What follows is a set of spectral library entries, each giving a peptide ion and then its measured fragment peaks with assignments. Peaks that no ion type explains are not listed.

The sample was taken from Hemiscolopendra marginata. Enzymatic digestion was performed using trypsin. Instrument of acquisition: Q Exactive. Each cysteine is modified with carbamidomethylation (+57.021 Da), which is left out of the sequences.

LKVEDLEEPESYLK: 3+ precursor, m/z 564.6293
129.10|100 "y1-H2O"
130.09|30 "y1-NH3"
136.08|16 "immonium Y"
147.11|39 "y1"
242.19|17 "b2"
260.20|19 "y2"
296.12|7 "internal-PES-H2O"
314.13|17 "internal-PES"
341.25|6 "b3"
344.15|13 "internal-VED"
358.16|5 "internal-EDL"
368.70|5 "y6(2+)"
423.26|5 "y3"
457.23|4 "internal-VEDL"
470.30|5 "b4"
477.20|10 "internal-PESY"
487.20|4 "internal-EDLE"
510.29|21 "y4"
585.32|14 "b5"
621.32|5 "y5-H2O"
639.34|12 "y5"
698.40|6 "b6"
736.39|36 "y6"
847.41|4 "y7-H2O"
Match probability: 99%

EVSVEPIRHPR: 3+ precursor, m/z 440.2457
102.06|20 "a1"
175.12|23 "y1"
201.12|100 "a2"
211.11|25 "b2-H2O"
229.12|19 "b2"
255.15|6 "y2-NH3"
272.17|23 "y2"
298.14|9 "b3-H2O"
388.24|22 "y6(2+)"
409.23|19 "y3"
452.76|8 "y7(2+)"
502.29|12 "y8(2+)"
545.81|43 "y9(2+)"
758.44|9 "y6-NH3"
Match probability: 99%